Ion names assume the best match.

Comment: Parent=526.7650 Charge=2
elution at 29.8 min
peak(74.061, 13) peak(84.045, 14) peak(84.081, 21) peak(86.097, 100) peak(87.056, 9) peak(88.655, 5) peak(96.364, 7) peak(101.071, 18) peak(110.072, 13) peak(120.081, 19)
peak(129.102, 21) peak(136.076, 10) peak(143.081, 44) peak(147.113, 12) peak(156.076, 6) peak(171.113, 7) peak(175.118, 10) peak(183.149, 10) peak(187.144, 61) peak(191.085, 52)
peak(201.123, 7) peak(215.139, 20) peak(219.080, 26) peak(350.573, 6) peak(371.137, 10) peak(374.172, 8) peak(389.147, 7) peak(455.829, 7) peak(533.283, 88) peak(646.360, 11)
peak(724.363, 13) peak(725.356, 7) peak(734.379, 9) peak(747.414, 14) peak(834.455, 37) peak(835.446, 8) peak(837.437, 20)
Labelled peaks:
immonium T 74.061
immonium L/I 86.097
immonium F 120.081
y_1 175.118
internal TL-CO 187.144
a_2 191.085
internal TL 215.139
b_2 219.080
b_4-H2O 389.147
y_5 533.283
y_6 646.360
y_7 747.414
y_8 834.455
Match: SMSTLPFGGR
Posterior probability: 0.99
Calculated mass: 1051.5121 Da | Bond coverage: 5 of 9 | Observed mass: 1051.515 Da

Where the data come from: Species in the dataset: Anaerostipes caccae and Pseudoramibacter alactolyticus. Recorded for this sample: material: cells; time: mid-exponential phase. Protein digestion was performed with trypsin. Fragment spectra were generated by HCD and measured on Q Exactive.